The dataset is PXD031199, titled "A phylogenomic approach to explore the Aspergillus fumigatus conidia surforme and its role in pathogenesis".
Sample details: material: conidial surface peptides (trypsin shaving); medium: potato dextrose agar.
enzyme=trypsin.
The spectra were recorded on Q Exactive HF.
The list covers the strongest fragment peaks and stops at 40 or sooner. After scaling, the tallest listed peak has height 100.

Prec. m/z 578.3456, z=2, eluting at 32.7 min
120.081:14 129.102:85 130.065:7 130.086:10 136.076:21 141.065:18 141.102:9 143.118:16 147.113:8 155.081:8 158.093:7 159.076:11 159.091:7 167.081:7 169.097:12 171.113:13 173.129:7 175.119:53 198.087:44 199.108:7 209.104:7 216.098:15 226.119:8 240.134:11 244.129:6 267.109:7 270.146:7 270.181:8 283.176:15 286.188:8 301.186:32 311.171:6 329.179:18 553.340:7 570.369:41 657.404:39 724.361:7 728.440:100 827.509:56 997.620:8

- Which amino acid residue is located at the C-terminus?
  It is arginine (R).

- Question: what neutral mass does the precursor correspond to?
  Evaluating 2 × (m/z − 1.00728) gives 1154.677 Da.

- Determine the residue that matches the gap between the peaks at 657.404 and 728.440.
  They sit 71.036 apart, and that matches alanine (A) (residue mass 71.037).

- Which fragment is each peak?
  141.065 [b2-H2O] | 141.102 [int PA-CO] | 143.118 [int GL-CO] | 158.093 [y1-NH3] | 159.076 [b2] | 169.097 [int PA] | 171.113 [int GL] | 175.119 [y1] | 198.087 [b3-H2O] | 216.098 [b3] | 270.181 [int GLV] | 286.188 [y2-NH3] | 301.186 [a4] | 311.171 [b4-H2O] | 329.179 [b4] | 553.340 [y5-NH3] | 570.369 [y5] | 657.404 [y6] | 728.440 [y7] | 827.509 [y8] | 997.620 [y10]

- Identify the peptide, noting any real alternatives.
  {"GTGLVASPAVKR": "99%"}

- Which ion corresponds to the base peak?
  The identity of the m/z 728.440 peak is y7: the last 7 residues (ASPAVKR), charge 1+.

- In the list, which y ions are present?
  y1, y5, y6, y7, y8 and y10.